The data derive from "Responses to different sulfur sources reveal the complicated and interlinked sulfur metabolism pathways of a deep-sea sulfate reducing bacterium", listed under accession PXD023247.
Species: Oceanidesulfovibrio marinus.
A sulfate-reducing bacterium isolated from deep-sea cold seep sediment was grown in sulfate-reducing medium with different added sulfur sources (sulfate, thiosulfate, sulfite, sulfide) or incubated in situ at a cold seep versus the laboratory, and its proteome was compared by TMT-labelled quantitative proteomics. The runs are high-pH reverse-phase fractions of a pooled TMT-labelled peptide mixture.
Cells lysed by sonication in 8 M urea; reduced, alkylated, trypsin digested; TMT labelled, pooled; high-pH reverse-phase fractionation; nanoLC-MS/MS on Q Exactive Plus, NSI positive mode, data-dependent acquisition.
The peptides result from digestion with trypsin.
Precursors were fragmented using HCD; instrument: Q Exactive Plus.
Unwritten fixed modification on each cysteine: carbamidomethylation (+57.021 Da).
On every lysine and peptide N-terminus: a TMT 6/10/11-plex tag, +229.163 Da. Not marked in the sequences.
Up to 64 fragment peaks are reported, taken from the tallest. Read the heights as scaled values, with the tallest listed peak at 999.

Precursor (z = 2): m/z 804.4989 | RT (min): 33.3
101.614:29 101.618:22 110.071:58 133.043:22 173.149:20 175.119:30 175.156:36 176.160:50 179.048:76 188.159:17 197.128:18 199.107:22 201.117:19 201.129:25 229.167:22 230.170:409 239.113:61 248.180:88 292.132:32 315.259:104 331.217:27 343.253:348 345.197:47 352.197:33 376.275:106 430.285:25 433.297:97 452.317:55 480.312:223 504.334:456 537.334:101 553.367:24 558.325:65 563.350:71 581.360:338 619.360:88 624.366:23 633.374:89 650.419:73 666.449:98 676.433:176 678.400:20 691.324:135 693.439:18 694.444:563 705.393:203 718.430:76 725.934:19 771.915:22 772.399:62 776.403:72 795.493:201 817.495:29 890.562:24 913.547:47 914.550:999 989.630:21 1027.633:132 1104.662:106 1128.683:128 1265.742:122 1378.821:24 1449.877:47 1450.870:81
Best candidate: LHTIPVVDAGK - 0.99
Chemical formula: C68[13C]8H128N16[15N]2O19; Backbone bonds with an ion: 10 of 10; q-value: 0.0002; Source protein: CBS domain-containing protein (DQK91_06750, A0A6P1ZIB9); Location: 123-133; Observed mass: 1606.983 Da
Fragment matches:
| m/z | ion |
|---|---|
| 914.550 | y7 |
| 694.444 | b4 |
| 504.334 | y3 |
| 230.170 | intact tag |
| 343.253 | b1 |
| 581.360 | b3 |
| 480.312 | b2 |
| 795.493 | precursor-H2O++ |
| 676.433 | b4-H2O |
| 1027.633 | y8 |
| 1128.683 | y9 |
| 1265.742 | y10 |
| 1104.662 | b8 |
| 376.275 | y1 |
| 315.259 | a1 |
| 666.449 | a4 |
| 433.297 | y2 |
| 633.374 | y10++ |
| 619.360 | y4 |
| 718.430 | y5 |
| 563.350 | b3-H2O |
| 239.113 | int(HT) |
| 110.071 | immonium H |
| 452.317 | a2 |
| 352.197 | int(HTI) |
| 817.495 | y6 |
| 553.367 | a3 |
| 890.562 | b6 |
| 624.366 | y10-H2O++ |
| 989.630 | b7 |
| 197.128 | int(PV) |